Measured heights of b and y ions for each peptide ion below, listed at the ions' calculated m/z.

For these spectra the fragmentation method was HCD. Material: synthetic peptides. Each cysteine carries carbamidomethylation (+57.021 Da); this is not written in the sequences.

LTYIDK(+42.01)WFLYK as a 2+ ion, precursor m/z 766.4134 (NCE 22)
147.113	17 (y1),
215.139	30 (b2),
310.176	32 (y2),
378.202	22 (b3),
423.260	22 (y3),
491.286	14 (b4),
570.329	22 (y4),
577.816	4 (y8(2+)),
606.313	9 (b5),
659.348	100 (y9(2+)),
709.871	20 (y10(2+)),
756.408	23 (y5),
776.419	10 (b6),
926.513	17 (y6),
962.498	8 (b7),
1041.540	73 (y7),
1109.567	11 (b8),
1154.625	46 (y8),
1222.651	13 (b9),
1317.688	47 (y9),
1385.714	10 (b10),
1418.735	5 (y10)

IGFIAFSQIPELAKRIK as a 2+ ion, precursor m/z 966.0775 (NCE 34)
147.113	2 (y1),
171.113	3 (b2),
260.197	2 (y2),
318.181	45 (b3),
416.298	5 (y3),
431.265	6 (b4),
502.302	8 (b5),
544.393	5 (y4),
615.430	8 (y5),
649.371	5 (b6),
715.430	4 (y12(2+)),
728.514	7 (y6),
736.403	1 (b7),
750.948	7 (y13(2+)),
807.490	4 (y14(2+)),
836.483	4 (b15(2+)),
857.557	3 (y7),
864.461	8 (b8),
881.025	3 (y15(2+)),
909.535	4 (y16(2+)),
954.609	100 (y8),
977.545	5 (b9),
1067.693	23 (y9),
1195.752	16 (y10),
1282.784	43 (y11),
1429.853	33 (y12),
1500.890	29 (y13),
1613.974	3 (y14)

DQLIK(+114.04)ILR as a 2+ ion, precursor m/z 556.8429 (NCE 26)
175.119	25 (y1),
244.093	100 (b2),
288.203	16 (y2),
357.177	64 (b3),
378.758	7 (y5(2+)),
401.287	23 (y3),
435.300	29 (y6(2+)),
470.261	12 (b4),
499.329	5 (y7(2+)),
643.425	93 (y4),
712.399	4 (b5),
756.509	91 (y5),
825.483	5 (b6),
869.593	88 (y6),
938.567	12 (b7)

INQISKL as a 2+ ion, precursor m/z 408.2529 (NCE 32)
132.102	49 (y1),
228.134	40 (b2),
260.197	60 (y2),
347.229	100 (y3),
356.193	68 (b3),
460.313	46 (y4),
469.277	3 (b4),
588.372	31 (y5),
684.404	5 (b6),
702.414	83 (y6)

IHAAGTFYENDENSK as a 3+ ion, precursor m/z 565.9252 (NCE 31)
147.113	8 (y1),
234.145	15 (y2),
251.150	26 (b2),
322.187	21 (b3),
348.188	28 (y3),
393.224	10 (b4),
450.246	10 (b5),
477.230	28 (y4),
499.707	8 (y8(2+)),
551.294	64 (b6),
592.257	36 (y5),
698.362	97 (b7),
706.300	100 (y6),
835.343	69 (y7),
861.425	21 (b8),
990.468	5 (b9),
998.406	26 (y8)

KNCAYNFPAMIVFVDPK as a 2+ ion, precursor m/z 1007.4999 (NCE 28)
147.113	3 (y1),
243.145	3 (b2),
244.166	100 (y2),
359.193	12 (y3),
403.176	3 (b3),
458.261	4 (y4),
474.213	5 (b4),
599.263	3 (b10(2+)),
605.329	13 (y5),
637.276	8 (b5),
655.805	5 (b11(2+)),
704.398	7 (y6),
751.319	5 (b6),
817.482	2 (y7),
886.431	2 (y15(2+)),
898.388	18 (b7),
943.452	2 (y16(2+)),
948.522	2 (y8),
1066.477	3 (b9),
1116.612	31 (y10),
1197.518	5 (b10),
1263.681	8 (y11),
1310.602	5 (b11),
1377.724	8 (y12),
1409.670	5 (b12),
1540.787	5 (y13),
1611.824	2 (y14),
1655.807	2 (b14),
1770.834	11 (b15),
1771.855	9 (y15)